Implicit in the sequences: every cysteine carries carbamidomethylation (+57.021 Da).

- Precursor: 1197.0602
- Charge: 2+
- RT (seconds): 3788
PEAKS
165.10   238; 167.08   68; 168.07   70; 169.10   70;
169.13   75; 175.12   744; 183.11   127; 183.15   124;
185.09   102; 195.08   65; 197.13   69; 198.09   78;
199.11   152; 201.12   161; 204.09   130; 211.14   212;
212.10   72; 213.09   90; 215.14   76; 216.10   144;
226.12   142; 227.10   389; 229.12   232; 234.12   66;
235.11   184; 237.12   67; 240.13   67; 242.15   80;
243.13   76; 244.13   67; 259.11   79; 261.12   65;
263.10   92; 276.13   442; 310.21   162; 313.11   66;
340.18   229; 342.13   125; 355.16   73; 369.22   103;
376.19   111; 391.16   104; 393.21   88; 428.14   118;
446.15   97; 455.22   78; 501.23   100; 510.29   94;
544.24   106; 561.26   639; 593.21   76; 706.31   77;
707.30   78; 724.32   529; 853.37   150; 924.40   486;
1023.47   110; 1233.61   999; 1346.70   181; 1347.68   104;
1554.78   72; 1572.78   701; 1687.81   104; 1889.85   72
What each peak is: {"y1+": 175.12, "y5+": 561.26, "y6+": 724.32, "y7+": 853.37, "y8+": 924.40, "y9+": 1023.47, "y11+": 1233.61, "y12+": 1346.70, "y14+": 1572.78, "y15+": 1687.81, "y17+": 1889.85, "b2+": 229.12, "b3+": 376.19, "b6+": 706.31, "y5-NH3+": 544.24, "y6-NH3+": 707.30, "y14-H2O+": 1554.78, "a2+": 201.12, "PS-H2O internal": 167.08, "LP-CO internal": 183.15, "PS internal": 185.09, "QS-H2O internal": 198.09, "PE-CO internal": 199.11, "LP internal": 211.14, "DP internal": 213.09, "EL-CO internal": 215.14, "QS internal": 216.10, "PE internal": 227.10, "DF-CO internal": 235.11, "EL internal": 243.13, "YP internal": 261.12, "DF internal": 263.10, "FQ internal": 276.13, "PLV internal": 310.21, "PEL internal": 340.18, "DPE internal": 342.13, "DFQ internal": 391.16, "QSDD internal": 446.15, "PLVAE internal": 510.29}
Possible identities:
1. LDFQSDDPELPLVAEYPSSDR (confidence 99%)
Modifications: none
Chemical formula: C105H157N25O39
Monoisotopic mass: 2392.1071 Da
Precursor error: -0.5 ppm
Explained intensity: 79%

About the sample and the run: Protein digestion was performed with trypsin. The data were collected using HCD fragmentation.